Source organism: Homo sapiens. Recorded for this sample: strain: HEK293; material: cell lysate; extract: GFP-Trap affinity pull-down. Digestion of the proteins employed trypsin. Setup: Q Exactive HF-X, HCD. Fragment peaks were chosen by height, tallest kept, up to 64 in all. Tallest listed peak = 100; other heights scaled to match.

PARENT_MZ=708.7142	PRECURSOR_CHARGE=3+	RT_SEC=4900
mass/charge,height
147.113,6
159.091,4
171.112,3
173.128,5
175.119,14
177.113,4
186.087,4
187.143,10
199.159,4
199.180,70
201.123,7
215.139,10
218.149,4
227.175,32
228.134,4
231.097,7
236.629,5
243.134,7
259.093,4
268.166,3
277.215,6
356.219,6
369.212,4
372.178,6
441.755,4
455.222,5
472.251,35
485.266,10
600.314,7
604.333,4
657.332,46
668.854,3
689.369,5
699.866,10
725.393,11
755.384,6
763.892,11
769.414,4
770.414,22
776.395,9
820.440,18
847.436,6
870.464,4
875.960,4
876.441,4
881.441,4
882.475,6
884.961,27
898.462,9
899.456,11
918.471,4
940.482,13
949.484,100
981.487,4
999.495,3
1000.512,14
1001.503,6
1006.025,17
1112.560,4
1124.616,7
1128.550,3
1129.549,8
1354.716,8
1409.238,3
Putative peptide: LLEELQRLETELGQPAER - 0.99
Error: -0.7 ppm; Matched intensity: 79%; Bond coverage: 15 of 17; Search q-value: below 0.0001
Marked peaks: [(175.12, "y1"), (472.25, "y4"), (236.63, "y4^2"), (600.31, "y5"), (657.33, "y6"), (770.41, "y7"), (899.46, "y8"), (1000.51, "y9"), (1129.55, "y10"), (699.87, "y12^2"), (763.89, "y13^2"), (820.44, "y14^2"), (884.96, "y15^2"), (949.48, "y16^2"), (1006.03, "y17^2"), (227.18, "b2"), (356.22, "b3"), (441.76, "b7^2"), (1354.72, "b11"), (455.22, "y4-17"), (881.44, "y8-18"), (755.38, "y13-17^2"), (875.96, "y15-18^2"), (876.44, "y15-17^2"), (940.48, "y16-18^2"), (604.33, "b10-18^2"), (668.85, "b11-18^2"), (725.39, "b12-18^2"), (199.18, "a2"), (171.11, "internal LG"), (186.09, "internal GQ"), (215.14, "internal LE-28"), (231.10, "internal ET"), (243.13, "internal LE"), (259.09, "internal EE"), (372.18, "internal LEE")]